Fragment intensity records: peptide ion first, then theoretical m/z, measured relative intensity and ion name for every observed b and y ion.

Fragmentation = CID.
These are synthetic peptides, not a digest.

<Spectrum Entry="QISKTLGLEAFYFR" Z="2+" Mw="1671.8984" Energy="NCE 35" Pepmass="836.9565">
<mz_values>485.251 632.319 671.409 672.869 703.356 716.385 945.483 970.557 1002.504 1115.588 1216.636 1431.763</mz_values>
<intensity_values>3076 2307 1538 769 3845 3845 1538 769 9999 5385 6923 2307</intensity_values>
<annotation>"y3" "y4" "b6" "y11 2+" "y5" "y12 2+" "y7" "b9" "y8" "y9" "y10" "y12"</annotation>
</Spectrum>

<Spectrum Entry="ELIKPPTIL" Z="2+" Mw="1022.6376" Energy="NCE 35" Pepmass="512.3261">
<mz_values>243.134 245.186 339.713 356.218 390.237 391.263 443.286 446.779 447.805 484.313 540.339 581.366 668.434 779.466 781.518 892.550</mz_values>
<intensity_values>1000 1300 600 700 500 800 300 1600 1000 2099 9999 200 6601 300 1800 900</intensity_values>
<annotation>"b2" "y2" "b6 2+" "b3" "b7 2+" "y7 2+" "y4" "b8 2+" "y8 2+" "b4" "y5" "b5" "y6" "b7" "y7" "b8"</annotation>
</Spectrum>

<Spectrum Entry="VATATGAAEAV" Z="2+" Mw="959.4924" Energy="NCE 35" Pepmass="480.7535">
<mz_values>171.113 189.123 272.160 318.166 343.198 389.203 444.245 460.240 501.267 517.262 572.304 618.309 643.341 689.346 772.384 843.421 861.431</mz_values>
<intensity_values>428 3856 1571 2712 2571 7140 3570 1143 428 3999 7140 3284 3856 1143 7426 9999 143</intensity_values>
<annotation>"b2" "y2" "b3" "y3" "b4" "y4" "b5" "y5" "b6" "y6" "b7" "y7" "b8" "y8" "b9" "b10" "y10"</annotation>
</Spectrum>

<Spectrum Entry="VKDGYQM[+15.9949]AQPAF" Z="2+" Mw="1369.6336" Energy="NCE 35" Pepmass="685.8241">
<mz_values>237.123 334.176 343.198 462.235 519.240 563.282 567.766 603.285 636.290 691.341 808.366 838.376 909.413 1037.472 1143.478</mz_values>
<intensity_values>200 4099 100 300 200 400 300 2900 200 100 300 500 900 9999 500</intensity_values>
<annotation>"y2" "y3" "b3" "y4" "b9 2+" "b5" "b10 2+" "b11 2+" "y11 2+" "b6" "y7" "b7" "b8" "b9" "y10"</annotation>
</Spectrum>